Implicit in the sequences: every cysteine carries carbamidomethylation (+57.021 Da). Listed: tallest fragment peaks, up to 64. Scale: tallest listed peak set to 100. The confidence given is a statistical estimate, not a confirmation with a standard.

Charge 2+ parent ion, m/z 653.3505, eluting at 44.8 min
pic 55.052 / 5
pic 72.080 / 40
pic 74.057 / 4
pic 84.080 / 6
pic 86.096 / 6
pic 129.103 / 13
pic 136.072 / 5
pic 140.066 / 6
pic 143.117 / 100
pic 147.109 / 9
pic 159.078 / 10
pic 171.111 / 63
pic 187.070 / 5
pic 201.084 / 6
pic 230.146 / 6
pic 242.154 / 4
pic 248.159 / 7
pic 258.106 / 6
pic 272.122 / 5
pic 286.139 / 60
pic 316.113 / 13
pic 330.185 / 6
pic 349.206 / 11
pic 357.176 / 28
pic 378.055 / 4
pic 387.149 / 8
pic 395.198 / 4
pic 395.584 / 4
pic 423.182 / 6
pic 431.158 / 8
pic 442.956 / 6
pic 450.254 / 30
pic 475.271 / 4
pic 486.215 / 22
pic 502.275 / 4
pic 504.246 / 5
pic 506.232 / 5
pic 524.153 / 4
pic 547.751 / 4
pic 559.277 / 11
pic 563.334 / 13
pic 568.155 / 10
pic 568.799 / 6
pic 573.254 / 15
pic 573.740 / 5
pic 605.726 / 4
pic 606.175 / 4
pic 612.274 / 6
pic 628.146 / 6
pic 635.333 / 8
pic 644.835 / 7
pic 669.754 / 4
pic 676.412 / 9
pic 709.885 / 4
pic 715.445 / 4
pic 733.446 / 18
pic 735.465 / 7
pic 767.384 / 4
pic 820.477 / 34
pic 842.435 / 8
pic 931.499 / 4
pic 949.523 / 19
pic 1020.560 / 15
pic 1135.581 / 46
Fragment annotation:
248.159: y2+ +TK
349.206: y3+ +T
450.254: y4+ +T
563.334: y5+ +L
676.412: y6+ +L
733.446: y7+ +G
820.477: y8+ +S
949.523: y9+ +E
475.271: y9++
1020.560: y10+ +A
1135.581: y11+ +D
171.111: b2+ +AV
286.139: b3+ +D
357.176: b4+ +A
486.215: b5+ +E
573.254: b6+ +S
129.103: y1-H2O+
230.146: y2-H2O+
715.445: y7-H2O+
931.499: y9-H2O+
502.275: y10-NH3++
612.274: b7-H2O+
143.117: a2+
644.835: parent-NH3++
159.078: int. DA-CO
187.070: int. DA
201.084: int. AE
316.113: int. DAE
72.080: V immonium
84.080: K-NH3 immonium
86.096: L/I immonium
Proposed peptides:
#1 AVDAESGLLTTTK [0.99]
Modified residues: none | Formula: C55H96N14O22 | Mass error: +3.1 ppm | Bond coverage: 10 of 12 | From protein: PGF-CTERM sorting domain-containing protein (HFX_2555, I3R7M6) | Protein positions: 84-96 | Protein's organism: Haloferax mediterranei | Neutral mass: 1304.686 Da | Residues the ladder does not order: A1-V2, T12-K13

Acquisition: organism=Haloferax mediterranei ATCC 33500. The sample: strain: R-4 (ATCC 33500); material: membrane fraction (detergent micelles); genotype: wild type; treatment: anaerobic with 50 mM nitrate (denitrifying); time: 6 days anaerobic incubation; medium: 20% salt water with 0.5% yeast extract; extract: Triton X-100 solubilised membrane proteins; method: reversed-phase peptide LC, positive ESI QTOF, Auto MS/MS. The proteins had been digested by trypsin. Frag. method: CID.